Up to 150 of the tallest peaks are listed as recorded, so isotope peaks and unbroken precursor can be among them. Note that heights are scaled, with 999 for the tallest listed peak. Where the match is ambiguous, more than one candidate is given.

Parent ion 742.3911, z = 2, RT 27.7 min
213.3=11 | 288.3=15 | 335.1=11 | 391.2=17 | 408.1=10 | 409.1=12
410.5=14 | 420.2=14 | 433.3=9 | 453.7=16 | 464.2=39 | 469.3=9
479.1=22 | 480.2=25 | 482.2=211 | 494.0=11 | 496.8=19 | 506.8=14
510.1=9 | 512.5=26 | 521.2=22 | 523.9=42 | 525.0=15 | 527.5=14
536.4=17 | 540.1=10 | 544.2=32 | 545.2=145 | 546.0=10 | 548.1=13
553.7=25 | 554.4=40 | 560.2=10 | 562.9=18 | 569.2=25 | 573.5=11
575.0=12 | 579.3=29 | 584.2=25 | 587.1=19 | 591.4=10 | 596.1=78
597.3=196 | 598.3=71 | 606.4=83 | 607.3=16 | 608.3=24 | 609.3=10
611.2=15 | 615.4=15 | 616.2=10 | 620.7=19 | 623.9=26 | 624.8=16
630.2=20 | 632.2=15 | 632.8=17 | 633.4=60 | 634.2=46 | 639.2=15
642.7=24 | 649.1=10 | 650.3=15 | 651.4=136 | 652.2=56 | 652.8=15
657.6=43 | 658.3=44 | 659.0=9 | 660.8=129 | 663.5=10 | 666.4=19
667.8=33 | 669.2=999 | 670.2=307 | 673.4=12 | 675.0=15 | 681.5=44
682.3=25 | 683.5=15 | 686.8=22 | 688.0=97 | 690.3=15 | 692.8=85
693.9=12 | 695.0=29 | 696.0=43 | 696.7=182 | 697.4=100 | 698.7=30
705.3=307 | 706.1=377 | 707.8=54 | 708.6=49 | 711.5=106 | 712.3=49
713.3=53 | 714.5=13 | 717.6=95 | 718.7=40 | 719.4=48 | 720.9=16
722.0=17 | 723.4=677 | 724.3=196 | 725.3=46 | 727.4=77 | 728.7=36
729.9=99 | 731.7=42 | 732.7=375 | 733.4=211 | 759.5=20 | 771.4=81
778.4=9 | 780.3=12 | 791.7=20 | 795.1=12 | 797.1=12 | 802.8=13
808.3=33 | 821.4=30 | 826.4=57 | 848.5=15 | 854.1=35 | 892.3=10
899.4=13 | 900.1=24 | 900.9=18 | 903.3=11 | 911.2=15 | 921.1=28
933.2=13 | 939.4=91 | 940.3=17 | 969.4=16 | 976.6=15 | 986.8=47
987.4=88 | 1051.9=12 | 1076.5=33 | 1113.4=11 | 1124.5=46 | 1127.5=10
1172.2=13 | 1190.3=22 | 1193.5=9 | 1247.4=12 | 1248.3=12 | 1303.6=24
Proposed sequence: SGGASHSELIHNLR[Label:13C(6)] (confidence 0.99)
Mods: a heavy SILAC label on R14
Molecular formula: C55[13C]6H100N22O21
Theoretical neutral mass: 1482.7635 Da
Intensity explained: 15%
Cleavages seen: 9 of 13
From protein: Protein-L-isoaspartate(D-aspartate) O-methyltransferase (Pcmt1, P23506)
Residues: 5-18
Species: Mus musculus
Residues the ladder does not order: S1-A4, N12-L13
Peak annotations: 733.4: p-H2O++ | 597.3: y10-H2O++ | 545.2: y4+ | 939.4: b10+ | 987.4: y8+ | 606.4: y10++ | 771.4: y6+ | 826.4: b9+ | 713.3: b8+ | 1124.5: y9+ | 658.3: y5+ | 1076.5: b11+ | 808.3: b9-H2O+ | 584.2: b7+ | 1303.6: b13+ | 479.1: b6-H2O+ | 940.3: b10+ isotope | 714.5: b8+ isotope | 546.0: y4+ isotope

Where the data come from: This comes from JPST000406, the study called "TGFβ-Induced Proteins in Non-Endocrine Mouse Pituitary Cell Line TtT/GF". Origin (species): Mus musculus. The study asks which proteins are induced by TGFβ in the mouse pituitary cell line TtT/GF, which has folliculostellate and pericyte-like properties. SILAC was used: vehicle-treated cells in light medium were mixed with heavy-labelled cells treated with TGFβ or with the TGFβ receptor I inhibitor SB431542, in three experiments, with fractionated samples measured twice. Sample conditions: strain: TtT/GF; material: cultured cells; silac mix: vehicle (light) and SB431542 TGFβ receptor I inhibitor (heavy); fraction: fraction 15. Peptides were generated by digestion with trypsin. Instrument = LTQ Orbitrap. Expect fragment mass errors of up to 0.5 m/z.